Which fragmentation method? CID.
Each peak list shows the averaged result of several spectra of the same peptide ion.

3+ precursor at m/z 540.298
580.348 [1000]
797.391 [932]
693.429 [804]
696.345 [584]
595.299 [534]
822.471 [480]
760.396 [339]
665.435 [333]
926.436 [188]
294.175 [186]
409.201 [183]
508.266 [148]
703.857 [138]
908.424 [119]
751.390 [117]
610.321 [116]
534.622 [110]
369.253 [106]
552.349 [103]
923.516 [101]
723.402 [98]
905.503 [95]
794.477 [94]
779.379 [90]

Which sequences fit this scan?
VLRPNLETTSVDFK (confident)

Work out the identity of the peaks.
580.348: b_5+
797.391: y_7+
693.429: b_6+
696.345: y_6+
595.299: y_5+
822.471: b_7+
760.396: y_13++
665.435: a_6+
926.436: y_8+
294.175: y_2+
409.201: y_3+
508.266: y_4+
703.857: y_12++
908.424: y_8-H2O+
751.390: y_13-H2O++
369.253: b_3+
552.349: a_5+
923.516: b_8+
905.503: b_8-H2O+
794.477: a_7+
779.379: y_7-H2O+